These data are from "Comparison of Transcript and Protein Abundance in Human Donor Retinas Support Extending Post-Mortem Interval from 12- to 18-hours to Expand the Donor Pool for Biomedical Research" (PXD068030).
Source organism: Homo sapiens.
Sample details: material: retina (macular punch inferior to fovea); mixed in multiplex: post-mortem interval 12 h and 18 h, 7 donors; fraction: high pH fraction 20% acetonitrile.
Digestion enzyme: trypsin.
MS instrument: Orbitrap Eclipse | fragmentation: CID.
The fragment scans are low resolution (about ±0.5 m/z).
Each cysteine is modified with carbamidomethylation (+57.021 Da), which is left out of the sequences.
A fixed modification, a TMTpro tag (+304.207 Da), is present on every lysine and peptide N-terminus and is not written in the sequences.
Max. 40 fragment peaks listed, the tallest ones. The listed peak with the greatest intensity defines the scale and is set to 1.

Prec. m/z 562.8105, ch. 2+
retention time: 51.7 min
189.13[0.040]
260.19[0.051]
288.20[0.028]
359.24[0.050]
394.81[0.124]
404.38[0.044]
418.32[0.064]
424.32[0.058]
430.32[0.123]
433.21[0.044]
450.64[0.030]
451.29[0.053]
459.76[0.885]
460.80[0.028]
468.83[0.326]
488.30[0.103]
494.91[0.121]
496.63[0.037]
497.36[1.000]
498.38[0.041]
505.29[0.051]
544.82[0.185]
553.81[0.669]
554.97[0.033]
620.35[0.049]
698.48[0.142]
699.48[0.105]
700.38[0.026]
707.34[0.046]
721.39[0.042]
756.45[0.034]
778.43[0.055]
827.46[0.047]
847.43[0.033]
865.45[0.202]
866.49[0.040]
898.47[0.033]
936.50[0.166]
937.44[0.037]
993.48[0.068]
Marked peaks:
189.13: y2+ +GL
260.19: y3+ +A
707.34: y8+
418.32: b1+ +I
721.39: b4+ +SDT
778.43: b5+ +G
865.45: b6+ +S
936.50: b7+ +A
993.48: b8+ +G
488.30: b2-NH3+
847.43: b6-H2O+
553.81: precursor-H2O++
866.49: b6+ isotope
937.44: b7+ isotope
Candidate: ISDTGSAGL [99%]
Modified residues: only the fixed ones | Molecular formula: C41[13C]7H82N10[15N]2O18 | Theoretical neutral mass: 1123.6046 Da | Mass error: +1.7 ppm | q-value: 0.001 | Peptide ends: one end was not made by the enzyme